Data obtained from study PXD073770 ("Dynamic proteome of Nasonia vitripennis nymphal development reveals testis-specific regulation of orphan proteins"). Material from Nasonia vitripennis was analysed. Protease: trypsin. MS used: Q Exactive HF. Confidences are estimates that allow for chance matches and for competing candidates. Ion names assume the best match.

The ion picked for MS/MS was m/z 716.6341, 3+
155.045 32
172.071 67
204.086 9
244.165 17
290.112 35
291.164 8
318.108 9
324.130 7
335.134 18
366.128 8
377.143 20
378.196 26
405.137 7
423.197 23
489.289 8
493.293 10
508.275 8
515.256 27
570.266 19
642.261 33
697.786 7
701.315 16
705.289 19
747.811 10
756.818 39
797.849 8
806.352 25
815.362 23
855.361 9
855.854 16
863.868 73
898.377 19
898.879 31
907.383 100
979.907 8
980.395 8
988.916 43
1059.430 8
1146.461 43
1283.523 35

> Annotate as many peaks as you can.
- y3, 291.164
- y4, 378.196
- y5, 515.256
- y7, 701.315
- y8, 815.362
- y10, 1059.430
- y11, 1146.461
- y12, 1283.523
- y12++, 642.261
- y14++, 756.818
- y15++, 806.352
- y16++, 863.868
- y17++, 907.383
- y18++, 988.916
- b2, 172.071
- b3, 335.134
- y13-NH3++, 697.786
- y14-H2O++, 747.811
- y16-NH3++, 855.361
- y17-H2O++, 898.377
- y18-H2O++, 979.907
- y18-NH3++, 980.395
- b2-NH3, 155.045
- b3-NH3, 318.108
- b4-NH3, 405.137
- GEH internal, 324.130
- YSD internal, 366.128
- y17-H2O++ isotope, 898.879

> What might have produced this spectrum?
GNYSDVTQHSEDNGEHSGSK
Match probability: 99%

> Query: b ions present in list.
b2 and b3.